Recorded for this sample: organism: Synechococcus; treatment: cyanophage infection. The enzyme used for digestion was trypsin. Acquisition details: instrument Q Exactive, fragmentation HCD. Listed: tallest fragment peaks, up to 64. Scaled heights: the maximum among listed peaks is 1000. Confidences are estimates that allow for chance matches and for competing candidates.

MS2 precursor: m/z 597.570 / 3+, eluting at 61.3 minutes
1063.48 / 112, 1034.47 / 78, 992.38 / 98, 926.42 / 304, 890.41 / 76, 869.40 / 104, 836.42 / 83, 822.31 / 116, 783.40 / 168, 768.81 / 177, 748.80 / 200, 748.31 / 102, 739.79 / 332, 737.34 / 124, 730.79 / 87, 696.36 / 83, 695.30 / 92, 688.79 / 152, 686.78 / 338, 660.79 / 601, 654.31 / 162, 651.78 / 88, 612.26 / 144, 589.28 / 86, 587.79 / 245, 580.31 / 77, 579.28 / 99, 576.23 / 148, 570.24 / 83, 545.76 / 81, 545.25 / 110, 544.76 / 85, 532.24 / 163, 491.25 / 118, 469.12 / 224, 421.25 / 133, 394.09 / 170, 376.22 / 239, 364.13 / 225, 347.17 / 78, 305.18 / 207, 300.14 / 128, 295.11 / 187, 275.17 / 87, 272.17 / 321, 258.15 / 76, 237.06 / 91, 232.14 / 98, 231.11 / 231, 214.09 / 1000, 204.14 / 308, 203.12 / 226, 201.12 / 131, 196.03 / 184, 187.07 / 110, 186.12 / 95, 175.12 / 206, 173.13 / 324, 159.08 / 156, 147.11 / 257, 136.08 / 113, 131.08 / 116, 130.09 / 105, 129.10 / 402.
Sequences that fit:
* FM(+15.99)C(+57.02)P(+15.99)C(+57.02)HGSQYDATGK - highly likely, 90%
Mods: oxidation on M2, carbamidomethylation on C3, oxidation on P4 and carbamidomethylation on C5 | Calculated monoisotopic mass: 1789.6858 Da | Cleavages seen: 12 of 14 | Order taken from the database: C3-P4, S8-Q9
Peak assignments: y1-18 129.10, y13-18^2 739.79, y2 204.14, y9 926.42, y1 147.11, y4 376.22, b2-64 231.11, y3 305.18, y13^2 748.80, b2 295.11, y10^2 532.24, y6 654.31, y11^2 612.26, y5 491.25, y14^2 822.31, imm(Y) 136.08, y10 1063.48, y1-17 130.09, y8 869.40, y2-18 186.12